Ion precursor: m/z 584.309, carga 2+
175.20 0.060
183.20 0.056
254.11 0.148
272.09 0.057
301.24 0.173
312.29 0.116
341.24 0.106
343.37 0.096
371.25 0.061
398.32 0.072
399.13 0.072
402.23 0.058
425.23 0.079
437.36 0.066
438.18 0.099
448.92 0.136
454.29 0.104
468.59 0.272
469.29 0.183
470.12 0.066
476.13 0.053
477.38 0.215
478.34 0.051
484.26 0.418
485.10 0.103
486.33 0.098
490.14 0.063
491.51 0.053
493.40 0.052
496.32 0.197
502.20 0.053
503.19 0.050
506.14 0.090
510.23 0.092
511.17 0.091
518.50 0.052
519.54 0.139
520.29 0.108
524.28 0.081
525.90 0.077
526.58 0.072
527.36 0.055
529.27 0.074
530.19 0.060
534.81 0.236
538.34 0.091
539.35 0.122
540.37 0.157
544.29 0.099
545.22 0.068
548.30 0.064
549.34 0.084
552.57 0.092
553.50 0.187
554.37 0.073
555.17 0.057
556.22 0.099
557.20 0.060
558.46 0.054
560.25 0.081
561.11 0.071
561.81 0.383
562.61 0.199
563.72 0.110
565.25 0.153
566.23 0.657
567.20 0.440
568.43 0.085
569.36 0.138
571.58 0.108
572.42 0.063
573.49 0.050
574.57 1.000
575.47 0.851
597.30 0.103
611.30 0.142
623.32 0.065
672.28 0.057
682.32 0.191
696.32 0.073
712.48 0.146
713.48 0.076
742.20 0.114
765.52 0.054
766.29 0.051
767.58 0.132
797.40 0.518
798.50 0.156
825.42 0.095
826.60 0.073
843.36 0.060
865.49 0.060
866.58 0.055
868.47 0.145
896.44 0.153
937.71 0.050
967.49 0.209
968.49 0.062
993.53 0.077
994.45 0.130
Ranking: {"VTAVDADALHR": 0.99}
Mods: none; Formula: C49H82N16O17; Intensity explained: 25%; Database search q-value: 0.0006; Protein match: Glu/Leu/Phe/Val dehydrogenase family protein (MXAN_1074, Q1DDD9); Taxon: Myxococcus xanthus; Precursor neutral mass: 1166.603 Da
Annotation: 175.20: y(1) | 312.29: y(2) | 425.23: y(3) | 496.32: y(4) | 611.30: y(5) | 682.32: y(6) | 797.40: y(7) | 896.44: y(8) | 448.92: y(8)^2 | 967.49: y(9) | 484.26: y(9)^2 | 534.81: y(10)^2 | 272.09: b(3) | 371.25: b(4) | 672.28: b(7) | 993.53: b(10) | 183.20: b(2)-H2O | 254.11: b(3)-H2O | 539.35: b(6)-H2O | 529.27: a(6) | 798.50: y(7) iso1 | 968.49: y(9) iso1

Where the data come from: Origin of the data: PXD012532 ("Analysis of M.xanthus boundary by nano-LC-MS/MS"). The sample under study is from Myxococcus xanthus DK 1622. Conditions of this sample: strain: DK1622; material: colony cells from interaction zone; medium: CTT agar (1.5%); pairing: wild type with wild type (non-boundary); genotype: wild type. The protease here was trypsin. Note that the data were acquired on LTQ Orbitrap Velos with CID fragmentation. Fragments were measured at unit resolution, so match them within 0.5 m/z.